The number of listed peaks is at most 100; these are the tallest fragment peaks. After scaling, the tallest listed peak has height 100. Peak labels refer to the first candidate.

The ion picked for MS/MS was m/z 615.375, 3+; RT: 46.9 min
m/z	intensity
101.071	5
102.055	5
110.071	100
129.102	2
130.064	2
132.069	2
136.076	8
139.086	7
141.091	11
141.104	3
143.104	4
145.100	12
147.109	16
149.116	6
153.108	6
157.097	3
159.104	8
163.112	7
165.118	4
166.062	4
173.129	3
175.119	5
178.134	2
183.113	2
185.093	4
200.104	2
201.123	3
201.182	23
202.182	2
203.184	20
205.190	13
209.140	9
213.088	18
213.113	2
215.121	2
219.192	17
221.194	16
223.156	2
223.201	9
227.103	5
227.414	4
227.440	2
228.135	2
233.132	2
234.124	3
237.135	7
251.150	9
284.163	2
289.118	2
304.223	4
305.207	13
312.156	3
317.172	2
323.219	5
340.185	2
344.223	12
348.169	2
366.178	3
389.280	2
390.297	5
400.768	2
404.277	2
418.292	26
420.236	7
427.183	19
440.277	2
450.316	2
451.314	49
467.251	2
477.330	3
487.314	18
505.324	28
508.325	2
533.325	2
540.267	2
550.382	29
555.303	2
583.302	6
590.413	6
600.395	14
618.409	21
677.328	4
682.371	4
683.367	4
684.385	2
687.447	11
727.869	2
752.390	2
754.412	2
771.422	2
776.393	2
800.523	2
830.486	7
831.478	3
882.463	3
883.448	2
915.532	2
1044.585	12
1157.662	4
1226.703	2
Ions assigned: y1 = 451.314 | y2 = 550.382 | y3 = 687.447 | y3^2 = 344.223 | y4 = 800.523 | y4^2 = 400.768 | y8 = 1226.703 | b1 = 418.292 | b2 = 505.324 | b3 = 618.409 | b5 = 830.486 | b7 = 1044.585 | b8 = 1157.662 | b2-H2O = 487.314 | b3-H2O = 600.395 | a1 = 390.297 | a2 = 477.330 | a3 = 590.413 | int SI-CO = 173.129 | int SI-H2O = 183.113 | int SI = 201.123 | int HV-CO = 209.140 | int HV = 237.135 | int LH = 251.150 | int PDV = 312.156 | immonium H = 110.071
Ranked matches:
* (+304.21)-LSIPDVDLHVK(+304.21) (99%)
Cleavages seen: 8 of 10 | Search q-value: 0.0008 | Neutral mass: 1843.103 Da | Order not fixed by the main ion series: P4-D5, V6-D7

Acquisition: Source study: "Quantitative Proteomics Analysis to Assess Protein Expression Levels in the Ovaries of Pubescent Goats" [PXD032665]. The sample under study is from Capra hircus. Sample conditions: strain: Anhui white goat; material: ovary; itraq mix: prepubertal and pubertal ovaries. Cleavage enzyme: trypsin. Instrument for these spectra: Q Exactive HF.